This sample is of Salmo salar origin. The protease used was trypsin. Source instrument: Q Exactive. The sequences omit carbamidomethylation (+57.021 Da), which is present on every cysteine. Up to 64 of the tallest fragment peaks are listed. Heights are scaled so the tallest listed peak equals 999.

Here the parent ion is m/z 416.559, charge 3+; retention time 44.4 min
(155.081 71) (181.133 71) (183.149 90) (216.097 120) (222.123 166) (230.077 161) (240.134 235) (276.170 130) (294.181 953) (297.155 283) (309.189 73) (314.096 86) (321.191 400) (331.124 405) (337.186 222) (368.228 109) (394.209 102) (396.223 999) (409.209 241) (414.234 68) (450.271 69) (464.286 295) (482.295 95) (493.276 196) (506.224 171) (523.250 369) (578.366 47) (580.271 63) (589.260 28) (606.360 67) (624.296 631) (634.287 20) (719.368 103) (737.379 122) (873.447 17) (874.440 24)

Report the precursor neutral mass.
That works out to 1246.655 Da: (m/z − 1.00728) × 3.

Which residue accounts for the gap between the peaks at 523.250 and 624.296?
Subtraction gives 101.046, which matches the residue mass of threonine (T) (101.048).

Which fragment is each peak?
294.181 is y2+ +FK; 409.209 is y3+ +D; 523.250 is y4+ +N; 624.296 is y5+ +T; 737.379 is y6+ +L; 414.234 is b4+; 276.170 is y2-H2O+; 506.224 is y4-NH3+; 719.368 is y6-H2O+; 873.447 is y8-H2O+; 240.134 is b2-H2O+; 396.223 is b4-H2O+; 493.276 is b5-H2O+; 606.360 is b6-H2O+; 155.081 is int. GP; 216.097 is int. TN; 230.077 is int. ND; 331.124 is int. TND

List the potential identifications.
EKVGPLTNDFK
Confidence in the match: 99%
Competing matches: nothing close

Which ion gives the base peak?
Ion: b4-H2O+. m/z: 396.223. Corresponds to the first 4 residues (EKVG), charge 1+ after loss of water.

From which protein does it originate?
Apolipoprotein A-I (APOA1, B5XBH3), residues 225 to 235.

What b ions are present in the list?
b4.

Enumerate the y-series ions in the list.
y2, y3, y4, y5 and y6.